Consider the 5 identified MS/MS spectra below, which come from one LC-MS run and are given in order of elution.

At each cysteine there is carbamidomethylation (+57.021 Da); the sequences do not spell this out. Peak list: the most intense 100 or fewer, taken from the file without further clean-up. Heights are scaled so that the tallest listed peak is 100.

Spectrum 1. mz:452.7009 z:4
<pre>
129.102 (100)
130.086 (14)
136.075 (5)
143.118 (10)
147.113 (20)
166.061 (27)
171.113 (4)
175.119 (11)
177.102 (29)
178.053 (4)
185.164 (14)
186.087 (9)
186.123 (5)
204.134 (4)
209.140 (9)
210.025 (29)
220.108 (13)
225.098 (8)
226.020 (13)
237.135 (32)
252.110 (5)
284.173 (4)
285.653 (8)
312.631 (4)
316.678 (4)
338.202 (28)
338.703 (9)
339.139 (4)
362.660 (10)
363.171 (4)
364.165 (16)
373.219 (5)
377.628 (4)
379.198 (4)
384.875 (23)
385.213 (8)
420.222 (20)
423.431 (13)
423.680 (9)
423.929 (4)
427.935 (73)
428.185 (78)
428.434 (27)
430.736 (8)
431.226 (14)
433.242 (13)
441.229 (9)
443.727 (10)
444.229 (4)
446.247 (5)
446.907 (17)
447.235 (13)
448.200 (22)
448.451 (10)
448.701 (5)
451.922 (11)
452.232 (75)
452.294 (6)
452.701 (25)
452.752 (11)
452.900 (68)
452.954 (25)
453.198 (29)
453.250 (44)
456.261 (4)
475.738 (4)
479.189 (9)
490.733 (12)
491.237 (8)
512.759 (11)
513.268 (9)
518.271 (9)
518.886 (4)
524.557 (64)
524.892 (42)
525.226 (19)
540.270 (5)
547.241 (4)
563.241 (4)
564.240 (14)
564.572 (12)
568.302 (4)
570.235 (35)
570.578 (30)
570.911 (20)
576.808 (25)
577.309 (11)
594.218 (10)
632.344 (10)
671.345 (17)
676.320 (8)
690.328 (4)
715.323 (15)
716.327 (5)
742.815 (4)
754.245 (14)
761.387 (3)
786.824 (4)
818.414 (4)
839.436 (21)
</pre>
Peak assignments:
* 147.113 = y1
* 204.134 = y2
* 364.165 = y3
* 479.189 = y4
* 594.218 = y5
* 754.245 = y6
* 377.628 = y6++
* 742.815 = y12++
* 524.557 = y13+++
* 570.235 = y14+++
* 427.935 = y14++++
* 237.135 = b2
* 129.102 = y1-H2O
* 130.086 = y1-NH3
* 186.123 = y2-H2O
* 209.140 = a2
* 448.200 = precursor-H2O++++
* 448.451 = precursor-NH3++++
* 452.701 = precursor++++
* 136.075 = Imm-Y
* 428.185 = y14++++ isotope
* 428.434 = y14++++ 2nd isotope
* 448.701 = precursor-NH3++++ isotope
* 452.954 = precursor++++ isotope
* 524.892 = y13+++ isotope
* 525.226 = y13+++ 2nd isotope
Call: VHSGERPYKCDDCGK - 99%
Intensity explained: 41%

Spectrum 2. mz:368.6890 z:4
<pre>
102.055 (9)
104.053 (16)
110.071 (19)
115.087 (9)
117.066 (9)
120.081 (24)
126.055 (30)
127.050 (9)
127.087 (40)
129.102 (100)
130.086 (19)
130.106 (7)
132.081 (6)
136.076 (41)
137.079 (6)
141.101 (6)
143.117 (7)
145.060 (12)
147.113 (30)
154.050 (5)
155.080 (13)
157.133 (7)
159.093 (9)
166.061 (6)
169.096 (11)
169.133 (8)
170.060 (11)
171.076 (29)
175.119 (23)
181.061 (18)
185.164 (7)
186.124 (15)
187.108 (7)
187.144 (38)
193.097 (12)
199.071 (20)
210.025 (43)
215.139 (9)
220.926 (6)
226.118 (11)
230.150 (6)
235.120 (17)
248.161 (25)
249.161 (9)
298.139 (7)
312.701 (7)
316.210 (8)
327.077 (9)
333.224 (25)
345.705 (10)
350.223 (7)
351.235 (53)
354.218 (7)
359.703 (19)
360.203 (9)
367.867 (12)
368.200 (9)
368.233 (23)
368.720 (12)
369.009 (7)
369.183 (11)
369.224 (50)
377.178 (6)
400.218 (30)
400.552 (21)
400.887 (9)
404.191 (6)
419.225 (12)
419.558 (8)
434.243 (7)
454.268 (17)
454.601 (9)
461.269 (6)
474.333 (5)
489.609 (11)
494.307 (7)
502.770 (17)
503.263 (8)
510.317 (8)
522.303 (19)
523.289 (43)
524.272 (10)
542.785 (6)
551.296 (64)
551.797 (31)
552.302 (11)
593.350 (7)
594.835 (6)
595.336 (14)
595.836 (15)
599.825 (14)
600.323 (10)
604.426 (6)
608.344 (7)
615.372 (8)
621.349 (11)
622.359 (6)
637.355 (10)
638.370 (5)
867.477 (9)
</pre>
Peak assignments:
* 147.113 = y1
* 248.161 = y2
* 608.344 = y5
* 867.477 = y7
* 434.243 = y7++
* 502.770 = y8++
* 551.296 = y9++
* 599.825 = y10++
* 400.218 = y10+++
* 419.225 = y11+++
* 129.102 = y1-H2O
* 130.086 = y1-NH3
* 230.150 = y2-H2O
* 542.785 = y9-NH3++
* 199.071 = b2-H2O
* 102.055 = a1
* 104.053 = Imm-M
* 110.071 = Imm-H
* 120.081 = Imm-F
* 130.106 = y1-H2O isotope
* 400.552 = y10+++ isotope
* 400.887 = y10+++ 2nd isotope
* 419.558 = y11+++ isotope
* 551.797 = y9++ isotope
* 552.302 = y9++ 2nd isotope
* 600.323 = y10++ isotope
Call: ESGPPHMKNFVTK - 99%
Intensity explained: 34%

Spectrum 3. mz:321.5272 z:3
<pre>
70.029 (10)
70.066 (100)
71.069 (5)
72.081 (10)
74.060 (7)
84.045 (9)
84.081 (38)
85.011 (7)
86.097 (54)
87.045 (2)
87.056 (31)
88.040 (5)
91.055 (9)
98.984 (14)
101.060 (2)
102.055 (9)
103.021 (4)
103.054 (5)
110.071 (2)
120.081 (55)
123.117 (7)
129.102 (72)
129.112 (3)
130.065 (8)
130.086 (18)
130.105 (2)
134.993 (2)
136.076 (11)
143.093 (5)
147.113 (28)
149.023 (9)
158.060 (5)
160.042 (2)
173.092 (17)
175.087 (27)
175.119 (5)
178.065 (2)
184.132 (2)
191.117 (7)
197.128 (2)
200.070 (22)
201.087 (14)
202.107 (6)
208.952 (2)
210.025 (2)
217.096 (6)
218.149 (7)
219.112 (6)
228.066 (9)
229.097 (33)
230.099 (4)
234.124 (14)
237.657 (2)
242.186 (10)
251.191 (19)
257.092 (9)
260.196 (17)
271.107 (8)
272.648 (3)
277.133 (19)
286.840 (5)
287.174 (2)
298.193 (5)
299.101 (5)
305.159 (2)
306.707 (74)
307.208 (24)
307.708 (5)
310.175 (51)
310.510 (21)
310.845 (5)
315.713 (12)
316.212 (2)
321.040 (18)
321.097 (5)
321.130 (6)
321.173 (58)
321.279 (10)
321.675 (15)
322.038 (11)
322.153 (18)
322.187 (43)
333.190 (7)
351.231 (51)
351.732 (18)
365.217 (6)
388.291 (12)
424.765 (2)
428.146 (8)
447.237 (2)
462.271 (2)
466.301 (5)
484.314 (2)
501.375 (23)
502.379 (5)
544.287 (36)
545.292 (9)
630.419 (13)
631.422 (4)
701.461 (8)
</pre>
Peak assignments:
* 147.113 = y1
* 74.060 = y1++
* 260.196 = y2
* 388.291 = y3
* 501.375 = y4
* 251.191 = y4++
* 630.419 = y5
* 315.713 = y5++
* 701.461 = y6
* 351.231 = y6++
* 424.765 = y7++
* 129.102 = y1-H2O
* 130.086 = y1-NH3
* 242.186 = y2-H2O
* 306.707 = y5-H2O++
* 87.056 = a1
* 234.124 = a2
* 305.159 = a3
* 484.314 = internal ELKI
* 84.045 = Imm-E-H2O
* 84.081 = Imm-K-NH3
* 86.097 = Imm-L/I
* 102.055 = Imm-E
* 120.081 = Imm-F
* 307.208 = y5-H2O++ isotope
* 307.708 = y5-H2O++ 2nd isotope
* 316.212 = y5++ isotope
* 351.732 = y6++ isotope
* 502.379 = y4 isotope
* 631.422 = y5 isotope
Call: NFAELKIK - 99%
Intensity explained: 44%

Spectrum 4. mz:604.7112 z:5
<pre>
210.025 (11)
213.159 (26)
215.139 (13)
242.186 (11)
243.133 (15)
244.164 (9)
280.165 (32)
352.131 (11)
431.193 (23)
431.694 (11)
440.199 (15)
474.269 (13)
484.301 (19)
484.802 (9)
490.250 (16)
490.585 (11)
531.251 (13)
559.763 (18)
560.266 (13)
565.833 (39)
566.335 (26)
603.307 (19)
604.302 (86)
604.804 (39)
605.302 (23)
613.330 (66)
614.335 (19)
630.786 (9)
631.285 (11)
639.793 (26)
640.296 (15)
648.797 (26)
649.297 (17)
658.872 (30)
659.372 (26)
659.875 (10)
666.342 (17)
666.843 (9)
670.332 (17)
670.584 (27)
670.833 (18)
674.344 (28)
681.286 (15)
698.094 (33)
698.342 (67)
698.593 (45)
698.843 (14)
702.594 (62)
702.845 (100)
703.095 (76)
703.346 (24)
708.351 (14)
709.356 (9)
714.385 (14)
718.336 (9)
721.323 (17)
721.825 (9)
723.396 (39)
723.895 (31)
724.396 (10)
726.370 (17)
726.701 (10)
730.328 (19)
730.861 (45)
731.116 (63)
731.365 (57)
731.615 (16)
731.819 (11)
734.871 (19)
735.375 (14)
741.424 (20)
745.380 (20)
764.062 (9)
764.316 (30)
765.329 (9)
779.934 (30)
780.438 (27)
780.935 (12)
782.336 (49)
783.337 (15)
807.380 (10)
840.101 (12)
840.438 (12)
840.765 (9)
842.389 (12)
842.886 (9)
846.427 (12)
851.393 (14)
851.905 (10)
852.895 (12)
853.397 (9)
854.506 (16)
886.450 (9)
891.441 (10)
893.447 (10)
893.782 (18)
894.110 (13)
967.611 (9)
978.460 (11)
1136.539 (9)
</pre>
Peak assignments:
* 474.269 = y4
* 674.344 = y6
* 745.380 = y7
* 846.427 = y8
* 666.342 = y12++
* 734.871 = y13++
* 490.250 = y13+++
* 886.450 = y16++
* 726.370 = y19+++
* 764.062 = y20+++
* 840.101 = y22+++
* 893.447 = y23+++
* 213.159 = b2
* 490.585 = y13+++ isotope
* 666.843 = y12++ isotope
* 726.701 = y19+++ isotope
* 735.375 = y13++ isotope
* 840.438 = y22+++ isotope
* 840.765 = y22+++ 2nd isotope
* 893.782 = y23+++ isotope
* 894.110 = y23+++ 2nd isotope
Call: VLECDIIKNYGFVHIEDKTAAEDAIR - 90%
Intensity explained: 14%

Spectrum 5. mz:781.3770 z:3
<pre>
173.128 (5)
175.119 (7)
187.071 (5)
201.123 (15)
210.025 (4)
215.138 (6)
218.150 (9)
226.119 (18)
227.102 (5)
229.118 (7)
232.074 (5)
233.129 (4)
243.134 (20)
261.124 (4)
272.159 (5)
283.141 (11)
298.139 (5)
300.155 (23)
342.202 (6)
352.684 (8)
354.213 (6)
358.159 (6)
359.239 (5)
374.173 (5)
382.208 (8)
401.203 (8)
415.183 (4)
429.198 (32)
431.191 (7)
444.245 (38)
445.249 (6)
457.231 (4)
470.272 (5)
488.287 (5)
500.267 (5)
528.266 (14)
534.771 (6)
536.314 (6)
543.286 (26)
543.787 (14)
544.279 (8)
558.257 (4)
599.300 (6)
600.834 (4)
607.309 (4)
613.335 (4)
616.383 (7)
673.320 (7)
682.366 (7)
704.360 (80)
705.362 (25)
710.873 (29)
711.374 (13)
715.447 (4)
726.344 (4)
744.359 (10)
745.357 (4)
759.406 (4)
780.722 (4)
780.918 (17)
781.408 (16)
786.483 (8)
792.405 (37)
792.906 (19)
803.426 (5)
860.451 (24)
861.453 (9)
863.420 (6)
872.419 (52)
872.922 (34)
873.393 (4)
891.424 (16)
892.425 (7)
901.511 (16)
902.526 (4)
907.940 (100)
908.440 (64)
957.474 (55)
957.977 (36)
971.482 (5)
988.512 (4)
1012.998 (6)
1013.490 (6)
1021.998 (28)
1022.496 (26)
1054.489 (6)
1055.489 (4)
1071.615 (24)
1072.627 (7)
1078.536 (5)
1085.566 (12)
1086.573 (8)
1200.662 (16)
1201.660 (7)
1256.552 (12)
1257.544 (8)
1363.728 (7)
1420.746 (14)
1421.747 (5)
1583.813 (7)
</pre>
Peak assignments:
* 175.119 = y1
* 359.239 = y3
* 488.287 = y4
* 616.383 = y5
* 715.447 = y6
* 786.483 = y7
* 901.511 = y8
* 1071.615 = y10
* 536.314 = y10++
* 1200.662 = y11
* 600.834 = y11++
* 1363.728 = y12
* 682.366 = y12++
* 1420.746 = y13
* 710.873 = y13++
* 1583.813 = y14
* 792.405 = y14++
* 872.419 = y15++
* 907.940 = y16++
* 957.474 = y17++
* 1021.998 = y18++
* 1078.536 = y19++
* 187.071 = b2
* 300.155 = b3
* 429.198 = b4
* 528.266 = b5
* 599.300 = b6
* 470.272 = y4-H2O
* 863.420 = y15-H2O++
* 1012.998 = y18-H2O++
* 272.159 = a3
* 401.203 = a4
* 500.267 = a5
* 201.123 = internal DI-CO
* 215.138 = internal IE-CO
* 229.118 = internal DI
* 232.074 = internal AC
* 243.134 = internal IE
* 342.202 = internal IEV
* 358.159 = internal DIE
* 415.183 = internal EGID
* 457.231 = internal DIEV
* 711.374 = y13++ isotope
* 792.906 = y14++ isotope
* 872.922 = y15++ isotope
* 908.440 = y16++ isotope
* 957.977 = y17++ isotope
* 1022.496 = y18++ isotope
* 1072.627 = y10 isotope
* 1201.660 = y11 isotope
* 1421.747 = y13 isotope
Call: ADIEVACYGYEGIDAVKEALR - 90%
Intensity explained: 62%

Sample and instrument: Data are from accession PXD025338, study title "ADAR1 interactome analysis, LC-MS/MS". Species: Homo sapiens. The sample: strain: HEK-293T; material: cells. enzyme=trypsin. Fragmentation by HCD; spectra measured on Q Exactive.